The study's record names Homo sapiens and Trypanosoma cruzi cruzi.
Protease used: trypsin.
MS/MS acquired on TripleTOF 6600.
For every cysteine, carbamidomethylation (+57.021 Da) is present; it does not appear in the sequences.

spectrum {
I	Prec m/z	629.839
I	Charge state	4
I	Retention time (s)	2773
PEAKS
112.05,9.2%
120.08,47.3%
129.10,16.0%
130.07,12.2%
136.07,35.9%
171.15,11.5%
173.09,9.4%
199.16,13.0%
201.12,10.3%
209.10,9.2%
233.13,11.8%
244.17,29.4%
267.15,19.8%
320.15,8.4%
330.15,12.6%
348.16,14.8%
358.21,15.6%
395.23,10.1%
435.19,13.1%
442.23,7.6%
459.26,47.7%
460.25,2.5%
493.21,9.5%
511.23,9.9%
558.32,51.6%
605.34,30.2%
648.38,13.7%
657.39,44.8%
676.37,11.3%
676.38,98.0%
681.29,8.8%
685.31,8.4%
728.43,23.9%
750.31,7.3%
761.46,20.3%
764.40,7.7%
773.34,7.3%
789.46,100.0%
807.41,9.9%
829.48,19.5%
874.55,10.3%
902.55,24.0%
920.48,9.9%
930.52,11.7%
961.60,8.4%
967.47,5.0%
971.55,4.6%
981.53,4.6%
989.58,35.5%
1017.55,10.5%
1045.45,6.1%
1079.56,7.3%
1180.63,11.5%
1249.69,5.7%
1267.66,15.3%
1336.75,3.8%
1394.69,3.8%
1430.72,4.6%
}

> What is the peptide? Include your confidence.
  RYTIAALLSPYSYSTTAVVTNPK, 0.99

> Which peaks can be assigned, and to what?
789.46  b(7)
676.38  b(6)
558.32  y(5)
459.26  y(4)
657.39  y(6)
136.07  immonium Y
989.58  b(9)
605.34  b(5)
244.17  y(2)
902.55  b(8)
728.43  y(7)
829.48  y(8)
129.10  y(1)-H2O
358.21  y(3)
1267.66  y(12)
348.16  internal SPY
435.19  internal SPYS
330.15  internal SPY-H2O
930.52  y(9)
1180.63  y(11)
1017.55  y(10)
201.12  internal LS
874.55  a(8)
395.23  b(7)++
173.09  internal TA
764.40  y(14)++
442.23  y(4)-NH3
1249.69  b(11)
971.55  b(9)-H2O
1430.72  y(13)
1336.75  b(12)

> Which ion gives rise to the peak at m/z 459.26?
m/z 459.26 corresponds to y(4), i.e. the last 4 residues (TNPK), charge 1+.

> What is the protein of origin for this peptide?
Transthyretin (TTR, P02766, Homo sapiens), residues 124 to 146.

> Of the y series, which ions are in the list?
y2, y3, y4, y5, y6, y7, y8, y9, y10, y11, y12, y13 and y14.

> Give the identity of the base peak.
The peak at m/z 789.46 is the ion b(7), which here means the first 7 residues (RYTIAAL), charge 1+.